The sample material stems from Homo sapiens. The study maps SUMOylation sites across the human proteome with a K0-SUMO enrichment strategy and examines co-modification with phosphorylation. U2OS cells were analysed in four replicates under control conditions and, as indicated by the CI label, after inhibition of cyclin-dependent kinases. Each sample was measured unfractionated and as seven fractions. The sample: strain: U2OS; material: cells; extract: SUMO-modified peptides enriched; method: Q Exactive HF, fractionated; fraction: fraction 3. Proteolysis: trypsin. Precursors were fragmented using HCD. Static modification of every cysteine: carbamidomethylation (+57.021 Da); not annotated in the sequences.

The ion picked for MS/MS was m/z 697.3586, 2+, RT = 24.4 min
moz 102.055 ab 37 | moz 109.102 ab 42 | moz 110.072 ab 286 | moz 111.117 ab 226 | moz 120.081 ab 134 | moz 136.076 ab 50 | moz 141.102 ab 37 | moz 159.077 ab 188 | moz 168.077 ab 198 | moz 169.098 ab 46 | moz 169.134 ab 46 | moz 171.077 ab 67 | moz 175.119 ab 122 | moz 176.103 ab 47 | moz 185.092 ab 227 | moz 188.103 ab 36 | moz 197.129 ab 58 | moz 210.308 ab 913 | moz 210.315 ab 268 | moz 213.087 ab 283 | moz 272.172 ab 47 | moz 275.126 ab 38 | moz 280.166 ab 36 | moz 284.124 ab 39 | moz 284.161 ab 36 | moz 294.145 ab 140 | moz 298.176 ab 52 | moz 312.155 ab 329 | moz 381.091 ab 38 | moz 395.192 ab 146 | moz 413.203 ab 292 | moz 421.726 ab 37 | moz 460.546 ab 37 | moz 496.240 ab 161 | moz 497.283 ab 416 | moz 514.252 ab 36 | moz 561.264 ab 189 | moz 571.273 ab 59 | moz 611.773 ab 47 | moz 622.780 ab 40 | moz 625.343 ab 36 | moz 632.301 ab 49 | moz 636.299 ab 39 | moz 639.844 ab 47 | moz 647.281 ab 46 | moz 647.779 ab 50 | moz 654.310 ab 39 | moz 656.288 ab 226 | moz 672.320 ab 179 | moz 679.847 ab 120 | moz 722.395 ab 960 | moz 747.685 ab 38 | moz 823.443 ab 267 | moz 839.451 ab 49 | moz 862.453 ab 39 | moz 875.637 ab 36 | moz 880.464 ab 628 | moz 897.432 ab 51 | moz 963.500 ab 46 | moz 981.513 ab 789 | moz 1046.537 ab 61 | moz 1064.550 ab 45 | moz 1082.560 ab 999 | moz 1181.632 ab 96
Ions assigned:
| m/z | ion |
|---|---|
| 159.08 | internal TG |
| 169.13 | internal PV-CO |
| 175.12 | y1 |
| 185.09 | a2 |
| 197.13 | internal PV |
| 213.09 | b2 |
| 280.17 | internal PVT-H2O |
| 284.16 | a3 |
| 294.15 | b3-H2O |
| 298.18 | internal PVT |
| 312.16 | b3 |
| 395.19 | b4-H2O |
| 413.20 | b4 |
| 496.24 | b5-H2O |
| 497.28 | y4 |
| 514.25 | b5 |
| 571.27 | b6 |
| 625.34 | y5 |
| 639.84 | y12++ |
| 654.31 | b7-H2O |
| 672.32 | b7 |
| 722.40 | y6 |
| 823.44 | y7 |
| 862.45 | y8-H2O |
| 880.46 | y8 |
| 897.43 | b9 |
| 963.50 | y9-H2O |
| 981.51 | y9 |
| 1064.55 | y10-H2O |
| 1082.56 | y10 |
| 1181.63 | y11 |
Candidate: DPVTTGTPQPPQR
Assignment confidence: near certain
Modified residues: none | Monoisotopic mass: 1392.6997 Da | Precursor error: +2.1 ppm | Intensity explained: 65% | Backbone bonds with an ion: 10 of 12 | Protein match: Transcription factor 20 (TCF20, Q9UGU0) | Organism: Homo sapiens | Precursor neutral mass: 1392.703 Da | Residues the ladder does not order: P10-Q12